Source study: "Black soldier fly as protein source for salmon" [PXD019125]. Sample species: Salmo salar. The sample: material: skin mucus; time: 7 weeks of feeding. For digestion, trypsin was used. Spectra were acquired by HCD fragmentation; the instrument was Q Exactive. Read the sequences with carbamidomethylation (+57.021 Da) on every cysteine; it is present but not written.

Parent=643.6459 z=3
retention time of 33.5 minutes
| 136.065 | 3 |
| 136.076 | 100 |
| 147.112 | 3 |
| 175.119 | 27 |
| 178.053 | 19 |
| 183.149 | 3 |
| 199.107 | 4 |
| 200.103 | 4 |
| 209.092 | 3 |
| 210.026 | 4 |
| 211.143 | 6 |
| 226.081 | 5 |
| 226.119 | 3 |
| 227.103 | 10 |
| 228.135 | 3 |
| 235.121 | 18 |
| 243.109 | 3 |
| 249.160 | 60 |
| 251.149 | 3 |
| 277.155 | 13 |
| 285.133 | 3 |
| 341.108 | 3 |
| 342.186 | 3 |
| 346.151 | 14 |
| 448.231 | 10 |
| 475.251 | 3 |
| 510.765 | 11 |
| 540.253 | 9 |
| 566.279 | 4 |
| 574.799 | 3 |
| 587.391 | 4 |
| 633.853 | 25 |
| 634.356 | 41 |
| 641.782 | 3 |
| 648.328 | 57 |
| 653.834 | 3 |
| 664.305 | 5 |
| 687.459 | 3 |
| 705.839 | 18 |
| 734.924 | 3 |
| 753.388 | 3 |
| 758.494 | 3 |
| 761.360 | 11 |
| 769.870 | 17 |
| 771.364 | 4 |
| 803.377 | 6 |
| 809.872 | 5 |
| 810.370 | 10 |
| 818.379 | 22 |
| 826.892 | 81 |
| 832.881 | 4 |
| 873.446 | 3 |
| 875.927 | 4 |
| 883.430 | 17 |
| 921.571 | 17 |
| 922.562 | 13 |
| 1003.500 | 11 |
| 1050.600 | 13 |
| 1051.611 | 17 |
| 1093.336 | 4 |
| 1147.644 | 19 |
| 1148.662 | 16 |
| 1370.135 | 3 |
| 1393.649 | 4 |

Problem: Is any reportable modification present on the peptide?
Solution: No, there is none to report.

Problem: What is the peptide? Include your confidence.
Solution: {"YLNQDFQSLRSECLR": 0.99}

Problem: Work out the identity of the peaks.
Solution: 136.076: Imm-Y; 826.892: y13++; 249.160: a2; 648.328: y10++; 175.119: y1; 818.379: y13-NH3++; 705.839: y11++; 883.430: y14++; 769.870: y12++; 277.155: b2; 510.765: y8++; 761.360: y12-NH3++; 1003.500: y8-NH3; 448.231: y3; 803.377: y6-NH3; 664.305: y5; 1393.649: y11-NH3; 566.279: y9-NH3++; 228.135: int. LN; 574.799: y9++; 243.109: int. NQ

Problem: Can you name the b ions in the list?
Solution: b2.

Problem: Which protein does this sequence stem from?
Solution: Calpain-2 catalytic subunit (LOC106578800, A0ABM3DHG7), residues 27 to 41.

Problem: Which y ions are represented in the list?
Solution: y1, y3, y5, y8, y9, y10, y11, y12, y13 and y14.